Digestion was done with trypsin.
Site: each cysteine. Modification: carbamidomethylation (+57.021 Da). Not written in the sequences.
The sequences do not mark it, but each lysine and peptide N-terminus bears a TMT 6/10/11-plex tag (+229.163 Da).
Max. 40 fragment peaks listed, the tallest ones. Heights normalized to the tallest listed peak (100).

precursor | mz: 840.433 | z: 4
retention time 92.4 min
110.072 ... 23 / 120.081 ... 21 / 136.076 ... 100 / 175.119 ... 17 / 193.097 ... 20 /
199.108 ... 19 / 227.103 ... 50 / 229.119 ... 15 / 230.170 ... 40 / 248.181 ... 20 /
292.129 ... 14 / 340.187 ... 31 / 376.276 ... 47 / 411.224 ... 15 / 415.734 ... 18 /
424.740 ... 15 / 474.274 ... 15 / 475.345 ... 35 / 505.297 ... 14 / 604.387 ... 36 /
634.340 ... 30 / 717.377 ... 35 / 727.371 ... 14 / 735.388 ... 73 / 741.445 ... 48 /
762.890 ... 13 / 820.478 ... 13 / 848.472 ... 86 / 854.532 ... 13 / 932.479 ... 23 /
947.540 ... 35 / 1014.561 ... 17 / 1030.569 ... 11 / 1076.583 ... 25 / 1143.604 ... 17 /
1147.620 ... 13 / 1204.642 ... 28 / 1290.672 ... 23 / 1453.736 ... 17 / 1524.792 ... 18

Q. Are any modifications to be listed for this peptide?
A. No.

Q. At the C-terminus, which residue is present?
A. K (lysine).

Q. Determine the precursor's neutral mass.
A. M = (m/z − 1.00728) × 4 = 3357.703 Da.

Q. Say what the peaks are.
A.
m/z 136.076: imm Y
m/z 848.472: b6
m/z 735.388: b5
m/z 227.103: PE internal
m/z 741.445: y4
m/z 376.276: y1
m/z 230.170: intact tag
m/z 604.387: y3
m/z 475.345: y2
m/z 947.540: b7
m/z 717.377: b5-H2O
m/z 340.187: PEL internal
m/z 634.340: b4
m/z 1204.642: b10
m/z 1076.583: b8
m/z 932.479: y13++
m/z 110.072: imm H
m/z 1290.672: y8
m/z 120.081: imm F
m/z 199.108: PE-CO internal
m/z 1143.604: y7
m/z 1014.561: y6
m/z 1453.736: y9
m/z 411.224: PELA internal
m/z 229.119: VE internal
m/z 292.129: YQ internal
m/z 505.297: b3
m/z 727.371: y9++
m/z 1147.620: b9
m/z 854.532: y5
m/z 762.890: y10++
m/z 820.478: a6

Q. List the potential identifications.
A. AGFETLVEAGYQPELAYFECLHEVK (prob. 99%)

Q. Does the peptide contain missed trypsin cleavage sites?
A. None.

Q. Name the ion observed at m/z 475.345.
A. m/z 475.345 corresponds to y2, i.e. the last 2 residues (VK), charge 1+.

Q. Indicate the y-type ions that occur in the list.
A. y1, y2, y3, y4, y5, y6, y7, y8, y9, y10 and y13.

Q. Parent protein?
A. Ketol-acid reductoisomerase (NADP(+)) (ilvC, Q31MY7), residues 209 to 233; the same sequence is also encoded elsewhere (other genes: 1).